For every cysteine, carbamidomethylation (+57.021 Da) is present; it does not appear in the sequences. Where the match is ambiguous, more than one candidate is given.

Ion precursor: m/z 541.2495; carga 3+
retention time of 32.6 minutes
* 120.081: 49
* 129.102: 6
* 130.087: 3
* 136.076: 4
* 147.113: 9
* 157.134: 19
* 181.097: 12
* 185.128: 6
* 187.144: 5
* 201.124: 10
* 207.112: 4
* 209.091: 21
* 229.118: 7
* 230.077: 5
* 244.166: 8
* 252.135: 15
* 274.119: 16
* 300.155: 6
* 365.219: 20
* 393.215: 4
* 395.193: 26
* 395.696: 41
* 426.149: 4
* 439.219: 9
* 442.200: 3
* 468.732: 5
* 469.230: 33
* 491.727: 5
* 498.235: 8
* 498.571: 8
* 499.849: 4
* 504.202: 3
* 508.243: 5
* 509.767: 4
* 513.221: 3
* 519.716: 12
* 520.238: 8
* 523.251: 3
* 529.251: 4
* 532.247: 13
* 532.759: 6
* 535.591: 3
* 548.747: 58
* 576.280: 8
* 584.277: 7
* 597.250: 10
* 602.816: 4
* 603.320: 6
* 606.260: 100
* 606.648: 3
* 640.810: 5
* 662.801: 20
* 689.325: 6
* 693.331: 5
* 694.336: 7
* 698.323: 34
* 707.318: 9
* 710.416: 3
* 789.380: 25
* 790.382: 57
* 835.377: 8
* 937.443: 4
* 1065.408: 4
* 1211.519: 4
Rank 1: EPALDGGFQMHYEK (prob. 99%)
Mods: none; Explained intensity: 52%; Cleavages seen: 12 of 13
Fragment annotation: y10^2 at 606.260, y9^2 at 548.747, immonium F at 120.081, y12^2 at 698.323, b2-H2O at 209.091, y11^2 at 662.801, AL-CO internal at 157.134, LD-CO internal at 201.124, y1 at 147.113, y5 at 707.318, y3 at 439.219, y4 at 576.280, y13^3 M+1 at 498.571, y8^2 at 520.238, y13^3 at 498.235, y6 at 835.377, LD internal at 229.118, ALD internal at 300.155, AL internal at 185.128, y1-H2O at 129.102, DGG internal at 230.077, y7^2 at 491.727, b5-H2O at 508.243, b4-H2O at 393.215, immonium Y at 136.076, y10 at 1211.519, y1-NH3 at 130.087

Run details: Recorded for this sample: run type: standard. MS/MS fragmentation: HCD. No biological sample was used; the peptides were synthesised.